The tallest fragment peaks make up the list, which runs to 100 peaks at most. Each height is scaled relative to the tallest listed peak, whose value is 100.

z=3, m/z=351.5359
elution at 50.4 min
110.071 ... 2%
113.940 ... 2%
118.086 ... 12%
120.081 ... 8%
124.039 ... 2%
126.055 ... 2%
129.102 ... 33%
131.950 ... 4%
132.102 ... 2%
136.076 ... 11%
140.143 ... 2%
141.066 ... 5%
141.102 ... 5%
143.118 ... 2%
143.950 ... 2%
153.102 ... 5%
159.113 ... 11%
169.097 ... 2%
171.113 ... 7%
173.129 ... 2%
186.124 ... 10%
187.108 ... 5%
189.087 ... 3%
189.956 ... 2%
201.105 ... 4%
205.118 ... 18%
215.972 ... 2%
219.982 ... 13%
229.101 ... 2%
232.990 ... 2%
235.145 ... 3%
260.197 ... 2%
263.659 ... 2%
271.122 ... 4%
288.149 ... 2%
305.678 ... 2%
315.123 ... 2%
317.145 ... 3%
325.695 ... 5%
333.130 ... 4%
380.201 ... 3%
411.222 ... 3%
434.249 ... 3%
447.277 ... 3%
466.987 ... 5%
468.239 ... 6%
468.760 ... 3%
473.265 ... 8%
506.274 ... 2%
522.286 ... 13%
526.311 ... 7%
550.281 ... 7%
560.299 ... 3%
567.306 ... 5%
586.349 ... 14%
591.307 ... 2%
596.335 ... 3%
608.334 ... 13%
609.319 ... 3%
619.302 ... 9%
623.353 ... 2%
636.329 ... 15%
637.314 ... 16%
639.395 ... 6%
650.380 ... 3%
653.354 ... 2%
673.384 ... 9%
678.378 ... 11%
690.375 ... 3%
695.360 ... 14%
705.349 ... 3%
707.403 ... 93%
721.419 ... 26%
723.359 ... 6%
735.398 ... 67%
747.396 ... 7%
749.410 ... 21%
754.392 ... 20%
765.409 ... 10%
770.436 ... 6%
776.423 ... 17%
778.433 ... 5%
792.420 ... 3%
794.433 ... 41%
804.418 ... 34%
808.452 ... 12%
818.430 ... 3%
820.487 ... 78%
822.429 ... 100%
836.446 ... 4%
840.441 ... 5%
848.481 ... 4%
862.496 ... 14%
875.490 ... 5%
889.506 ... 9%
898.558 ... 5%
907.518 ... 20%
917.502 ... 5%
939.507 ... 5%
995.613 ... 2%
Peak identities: 118.09 [y1], 205.12 [y2], 623.35 [y5], 754.39 [y6], 939.51 [y8], 171.11 [b2], 586.35 [b5], 749.41 [b6], 848.48 [b7], 187.11 [y2-H2O], 153.10 [b2-H2O], 141.10 [b3-H2O²⁺], 917.50 [b8-H2O], 143.12 [a2], 721.42 [a6], 820.49 [a7], 136.08 [imm(Y)]
Leading candidate: IGKMRYVSV (high)
Modifications: none
Theoretical neutral mass: 1051.5848 Da
Error: +1.0 ppm
Matched intensity: 23%
Bonds covered: 8 of 8
Order not shown by the fragments: none

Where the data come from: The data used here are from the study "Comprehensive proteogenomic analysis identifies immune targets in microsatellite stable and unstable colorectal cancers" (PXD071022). Biological source: Homo sapiens. Conditions of this sample: material: primary tumor tissue (large intestine); clinical group: colorectal adenocarcinoma; extract: HLA class I peptides (W6/32 immunoprecipitation). Peptides analyzed as is, no protease digest. Recorded on Orbitrap Ascend.